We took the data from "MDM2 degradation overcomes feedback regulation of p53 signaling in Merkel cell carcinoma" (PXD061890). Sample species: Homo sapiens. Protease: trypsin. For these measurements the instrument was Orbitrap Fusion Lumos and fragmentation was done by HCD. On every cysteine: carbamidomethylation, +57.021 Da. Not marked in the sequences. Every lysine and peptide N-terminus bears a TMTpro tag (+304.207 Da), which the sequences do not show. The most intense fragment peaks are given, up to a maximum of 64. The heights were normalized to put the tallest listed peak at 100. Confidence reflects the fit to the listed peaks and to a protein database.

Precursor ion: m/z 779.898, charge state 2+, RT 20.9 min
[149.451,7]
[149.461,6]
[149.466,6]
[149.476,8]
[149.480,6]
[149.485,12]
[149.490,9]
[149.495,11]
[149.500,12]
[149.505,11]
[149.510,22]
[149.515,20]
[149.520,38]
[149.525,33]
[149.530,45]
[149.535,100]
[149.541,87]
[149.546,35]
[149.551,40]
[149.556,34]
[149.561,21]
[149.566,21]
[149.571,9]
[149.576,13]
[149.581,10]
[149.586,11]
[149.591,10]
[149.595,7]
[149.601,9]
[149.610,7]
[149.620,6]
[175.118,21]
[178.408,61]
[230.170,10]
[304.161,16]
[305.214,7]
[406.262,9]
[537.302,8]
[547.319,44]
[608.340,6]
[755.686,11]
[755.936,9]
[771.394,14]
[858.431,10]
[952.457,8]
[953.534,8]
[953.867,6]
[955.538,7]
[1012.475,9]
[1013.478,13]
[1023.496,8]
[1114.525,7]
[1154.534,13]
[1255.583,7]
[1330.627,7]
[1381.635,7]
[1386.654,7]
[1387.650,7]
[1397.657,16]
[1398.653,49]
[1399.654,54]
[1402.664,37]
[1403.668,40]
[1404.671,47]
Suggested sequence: TMATMGDTLASR - 90%
Calculated monoisotopic mass: 1557.7816 Da | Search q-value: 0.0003 | Protein: Protein transport protein Sec16A (SEC16A, O15027) | Location: 1722-1733 | Taxon: Homo sapiens
Fragment matches: 175.118 y1; 305.214 cleaved tag; 406.262 b1; 537.302 b2; 547.319 y5; 608.340 b3; 1012.475 b7